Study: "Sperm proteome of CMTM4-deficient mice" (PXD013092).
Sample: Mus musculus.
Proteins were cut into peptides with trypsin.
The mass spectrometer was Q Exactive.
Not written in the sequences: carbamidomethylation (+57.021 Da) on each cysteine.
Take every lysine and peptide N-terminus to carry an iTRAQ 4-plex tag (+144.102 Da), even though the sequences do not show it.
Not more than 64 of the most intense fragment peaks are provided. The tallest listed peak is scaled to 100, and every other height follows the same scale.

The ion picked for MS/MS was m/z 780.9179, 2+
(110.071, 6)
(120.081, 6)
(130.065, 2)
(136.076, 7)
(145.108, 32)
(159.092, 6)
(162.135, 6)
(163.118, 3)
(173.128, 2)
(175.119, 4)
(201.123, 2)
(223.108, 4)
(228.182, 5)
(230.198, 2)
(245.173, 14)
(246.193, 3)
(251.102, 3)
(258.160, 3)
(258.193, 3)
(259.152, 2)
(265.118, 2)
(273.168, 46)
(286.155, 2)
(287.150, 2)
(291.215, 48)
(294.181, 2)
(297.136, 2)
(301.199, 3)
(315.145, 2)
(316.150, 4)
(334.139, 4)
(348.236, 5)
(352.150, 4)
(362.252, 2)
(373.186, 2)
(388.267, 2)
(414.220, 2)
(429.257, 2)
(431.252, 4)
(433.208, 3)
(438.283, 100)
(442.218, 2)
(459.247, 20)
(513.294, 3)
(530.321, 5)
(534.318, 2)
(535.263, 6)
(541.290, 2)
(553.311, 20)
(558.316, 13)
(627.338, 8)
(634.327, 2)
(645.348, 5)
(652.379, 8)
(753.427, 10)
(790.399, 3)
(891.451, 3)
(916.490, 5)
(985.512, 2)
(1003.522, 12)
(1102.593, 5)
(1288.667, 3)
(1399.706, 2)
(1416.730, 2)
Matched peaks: 120.081 [immonium F], 136.076 [immonium Y], 145.108 [cleaved tag], 159.092 [immonium W], 173.128 [int(TV-CO)], 201.123 [int(TV)], 223.108 [int(SY-CO)], 245.173 [a1], 251.102 [int(SY)], 258.160 [int(WV-CO)], 265.118 [int(YT)], 273.168 [b1], 286.155 [int(WV)], 291.215 [y1], 316.150 [int(TVD)], 334.139 [int(SYT-H2O)], 352.150 [int(SYT)], 373.186 [int(WVS)], 431.252 [a2], 438.283 [y2], 442.218 [b2-NH3], 459.247 [b2], 530.321 [a3], 541.290 [b3-NH3], 553.311 [y3], 558.316 [b3], 627.338 [b4-H2O], 645.348 [b4], 652.379 [y4], 753.427 [y5], 790.399 [b5-H2O], 891.451 [b6-H2O], 916.490 [y6], 985.512 [y7-H2O], 1003.522 [y7], 1102.593 [y8], 1288.667 [y9]
Proposed peptide: QWVSYTVDFK
How sure: confident, 99%
Modified residues: only the fixed ones | Chemical formula: C69[13C]6H109N15[15N]2O19 | Theoretical neutral mass: 1559.8228 Da | Precursor error: -1.0 ppm | Intensity explained: 84% | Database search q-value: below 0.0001 | Protein match: Sortilin (Sort1, Q6PHU5) | Residues: 594-603 | Organism: Mus musculus